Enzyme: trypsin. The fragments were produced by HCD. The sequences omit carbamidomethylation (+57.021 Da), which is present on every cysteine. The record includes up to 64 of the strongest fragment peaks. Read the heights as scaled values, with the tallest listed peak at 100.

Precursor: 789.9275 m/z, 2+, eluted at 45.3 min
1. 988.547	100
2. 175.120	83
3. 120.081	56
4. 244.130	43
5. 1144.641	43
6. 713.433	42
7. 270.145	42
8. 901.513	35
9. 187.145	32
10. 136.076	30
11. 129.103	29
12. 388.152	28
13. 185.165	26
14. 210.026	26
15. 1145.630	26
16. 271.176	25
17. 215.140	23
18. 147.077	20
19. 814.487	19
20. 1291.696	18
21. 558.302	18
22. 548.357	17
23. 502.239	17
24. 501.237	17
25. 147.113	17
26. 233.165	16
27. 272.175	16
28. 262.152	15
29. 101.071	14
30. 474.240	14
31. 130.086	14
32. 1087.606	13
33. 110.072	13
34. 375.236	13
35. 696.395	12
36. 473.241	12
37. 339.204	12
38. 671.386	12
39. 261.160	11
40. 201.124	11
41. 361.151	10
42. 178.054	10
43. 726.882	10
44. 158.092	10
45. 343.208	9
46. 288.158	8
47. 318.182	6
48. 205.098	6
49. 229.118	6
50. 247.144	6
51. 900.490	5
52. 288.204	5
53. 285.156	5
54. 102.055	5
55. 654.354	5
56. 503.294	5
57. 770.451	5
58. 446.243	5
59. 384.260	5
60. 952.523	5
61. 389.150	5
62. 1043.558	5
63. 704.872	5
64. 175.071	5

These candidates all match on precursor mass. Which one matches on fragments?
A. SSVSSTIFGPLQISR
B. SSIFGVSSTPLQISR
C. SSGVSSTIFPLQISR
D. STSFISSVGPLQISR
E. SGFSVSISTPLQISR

Answer: B

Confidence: secure
Peaks accounted for: 101.071 = imm Q, 120.081 = imm F, 147.077 = a(2), 158.092 = y(1)-17, 175.071 = b(2), 175.120 = y(1), 201.124 = internal SI, 205.098 = internal FG, 233.165 = internal IF-28, 244.130 = internal GVS, 261.160 = internal IF, 262.152 = y(2), 270.145 = b(3)-18, 288.158 = b(3), 318.182 = internal IFG, 339.204 = internal PLQ, 375.236 = y(3), 474.240 = b(5)-18, 503.294 = y(4), 713.433 = y(6), 814.487 = y(7), 901.513 = y(8), 988.547 = y(9), 1087.606 = y(10), 1144.641 = y(11), 1291.696 = y(12)